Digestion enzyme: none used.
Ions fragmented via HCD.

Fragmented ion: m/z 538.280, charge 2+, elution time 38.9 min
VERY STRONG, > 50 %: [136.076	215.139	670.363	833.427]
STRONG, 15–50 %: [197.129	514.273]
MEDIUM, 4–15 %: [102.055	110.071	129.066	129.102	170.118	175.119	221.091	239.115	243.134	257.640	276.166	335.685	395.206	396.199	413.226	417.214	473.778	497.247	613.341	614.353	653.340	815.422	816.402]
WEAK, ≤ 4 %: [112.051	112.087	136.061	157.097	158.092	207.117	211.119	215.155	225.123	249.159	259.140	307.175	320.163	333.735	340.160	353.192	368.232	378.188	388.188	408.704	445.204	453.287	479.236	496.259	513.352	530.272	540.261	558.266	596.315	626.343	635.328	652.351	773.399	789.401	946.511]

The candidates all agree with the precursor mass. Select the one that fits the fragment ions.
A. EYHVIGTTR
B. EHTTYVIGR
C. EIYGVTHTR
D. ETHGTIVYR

The peptide is EIYGVTHTR (C).

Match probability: 0.99
Fragment matches: y1 at 175.119, y2 at 276.166, y3 at 413.226, y4 at 514.273, y4++ at 257.640, y5 at 613.341, y5++ at 307.175, y6 at 670.363, y6++ at 335.685, y7 at 833.427, y7++ at 417.214, y8 at 946.511, b2 at 243.134, y1-NH3 at 158.092, y2-NH3 at 259.140, y3-NH3 at 396.199, y4-H2O at 496.259, y4-NH3 at 497.247, y5-NH3 at 596.315, y6-H2O at 652.351, y6-NH3 at 653.340, y7-H2O at 815.422, y7-NH3 at 816.402, y7-NH3++ at 408.704, b2-H2O at 225.123, b3-H2O at 388.188, b4-H2O at 445.204, a1 at 102.055, a2 at 215.139, internal GV-CO at 129.102, internal GV at 157.097, internal TH-CO at 211.119, internal YG at 221.091, internal TH at 239.115, internal YGV at 320.163, internal THT at 340.160, internal GVTH at 395.206, immonium H at 110.071, immonium R-NH3 at 112.087, immonium Y at 136.076